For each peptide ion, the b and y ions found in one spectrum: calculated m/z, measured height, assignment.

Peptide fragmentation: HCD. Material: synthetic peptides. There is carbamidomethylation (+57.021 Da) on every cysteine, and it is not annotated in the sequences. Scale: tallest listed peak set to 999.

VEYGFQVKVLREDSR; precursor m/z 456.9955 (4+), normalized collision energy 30
175.119 30 y1
229.118 400 b2
262.151 869 y2
292.163 10 y7+++
331.664 10 y5++
377.178 20 y3
388.206 50 y6++
410.570 60 y10+++
437.741 120 y7++
459.593 300 y11+++
478.600 629 y12+++
501.788 330 y8++
506.221 10 y4
532.955 999 y13+++
551.322 490 y9++
575.969 110 y14+++
615.352 559 y10++
688.886 250 y11++
717.397 999 y12++
798.928 50 y13++

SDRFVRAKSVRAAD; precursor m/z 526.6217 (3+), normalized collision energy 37
134.045 448 y1
203.066 207 b2
205.082 172 y2
359.167 275 b3
381.206 689 b6++
409.230 138 y8++
432.220 103 y4
531.289 172 y5
536.815 241 y10++
605.304 172 b5
610.349 724 y11++
618.321 999 y6
746.416 379 y7
817.453 379 y8

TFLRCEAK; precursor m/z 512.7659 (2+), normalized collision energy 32
147.113 539 y1
218.150 679 y2
249.123 300 b2
339.673 20 b5++
347.193 20 y3
362.207 10 b3
388.708 100 y6++
404.195 110 b6++
439.713 30 b7++
462.242 270 y7++
507.223 70 y4
518.309 70 b4
663.324 170 y5
678.339 90 b5
776.408 619 y6
807.382 999 b6
878.419 649 b7
923.477 90 y7

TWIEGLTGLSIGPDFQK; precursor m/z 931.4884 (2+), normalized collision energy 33
147.113 40 y1
275.171 60 y2
288.134 999 b2
401.218 150 b3
422.240 120 y3
530.261 50 b4
537.267 20 y4
587.282 70 b5
634.320 230 y5
691.341 669 y6
700.366 40 b6
801.414 20 b7
804.425 160 y7
858.436 20 b8
891.457 310 y8
971.520 10 b9
1004.541 90 y9
1061.563 290 y10
1162.610 330 y11
1275.694 50 y12
1332.716 190 y13
1461.758 140 y14
1574.842 70 y15

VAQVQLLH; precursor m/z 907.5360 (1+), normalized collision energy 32
156.077 649 y1
171.113 50 b2
269.161 310 y2
299.171 999 b3
382.245 250 y3
398.240 370 b4
510.303 200 y4
526.298 410 b5
609.372 120 y5
639.382 509 b6
752.466 150 b7

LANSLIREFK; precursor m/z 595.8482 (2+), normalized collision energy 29
147.113 370 y1
185.128 589 b2
294.181 549 y2
299.171 180 b3
386.203 130 b4
423.224 30 y3
446.766 100 y7++
449.261 20 b8++
499.287 30 b5
503.788 999 y8++
539.306 799 y9++
579.325 310 y4
692.409 559 y5
768.473 60 b7
805.493 310 y6
892.525 549 y7
897.515 509 b8
1006.568 809 y8
1044.584 290 b9
1077.605 280 y9

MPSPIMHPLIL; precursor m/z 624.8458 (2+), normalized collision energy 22
132.102 50 y1
229.101 100 b2
245.186 100 y2
316.133 130 b3
446.214 20 b8++
455.323 130 y4
467.283 40 y8++
502.756 390 b9++
510.799 140 y9++
526.269 20 b5
559.298 999 b10++
592.382 40 y5
657.310 30 b6
723.422 20 y6
794.369 180 b7
933.559 180 y8
1004.506 110 b9
1020.591 180 y9
1117.644 140 y10

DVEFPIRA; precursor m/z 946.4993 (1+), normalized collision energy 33
215.103 280 b2
246.156 80 y2
344.145 519 b3
359.240 20 y3
456.293 240 y4
491.214 110 b4
588.266 70 b5
603.361 999 y5
701.350 20 b6
732.404 50 y6
831.472 799 y7
857.452 140 b7

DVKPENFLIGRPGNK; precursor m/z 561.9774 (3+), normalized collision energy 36
147.113 60 y1
215.103 50 b2
261.156 40 y2
314.680 10 y6++
318.177 10 y3
343.198 20 b3
371.222 80 y7++
415.230 200 y4
427.764 30 y8++
558.320 40 y10++
569.293 50 b5
571.331 40 y5
622.841 30 y11++
628.353 819 y6
671.367 240 y12++
683.336 250 b6
735.415 60 y13++
741.437 999 y7
830.404 170 b7
854.521 320 y8
943.488 30 b8
1001.589 80 y9
1115.632 120 y10
1244.675 50 y11
1341.727 20 y12